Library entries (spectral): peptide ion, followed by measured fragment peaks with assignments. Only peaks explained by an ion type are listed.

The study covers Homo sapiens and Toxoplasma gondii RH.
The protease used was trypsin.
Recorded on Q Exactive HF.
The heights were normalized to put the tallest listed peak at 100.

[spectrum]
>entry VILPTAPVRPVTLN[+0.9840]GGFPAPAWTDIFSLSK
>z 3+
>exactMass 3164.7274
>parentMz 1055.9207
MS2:
Masse 169.098 Int. 2 "internal-AP"
Masse 185.165 Int. 5 "a2"
Masse 213.160 Int. 7 "b2"
Masse 234.146 Int. 1 "y2"
Masse 337.189 Int. 1 "internal-PAPA"
Masse 355.177 Int. 1 "internal-PAW"
Masse 434.262 Int. 4 "y4"
Masse 571.252 Int. 6 "internal-PAWTD"
Masse 581.330 Int. 6 "y5"
Masse 622.365 Int. 3 "internal-PTAPVR"
Masse 632.835 Int. 9 "y11^2+"
Masse 684.339 Int. 3 "internal-PAWTDI"
Masse 694.416 Int. 7 "y6"
Masse 716.886 Int. 1 "y13^2+"
Masse 809.440 Int. 9 "y7"
Masse 910.486 Int. 21 "y8"
Masse 1096.569 Int. 39 "y9"
Masse 1167.608 Int. 19 "y10"
Masse 1264.661 Int. 100 "y11"
Masse 1335.694 Int. 15 "y12"
Masse 1420.740 Int. 21 "y27^2+"
Masse 1432.750 Int. 75 "y13"
Masse 1693.853 Int. 31 "y16"
Masse 1706.004 Int. 28 "a17"
Masse 1733.984 Int. 23 "b17"
Conf.: 85%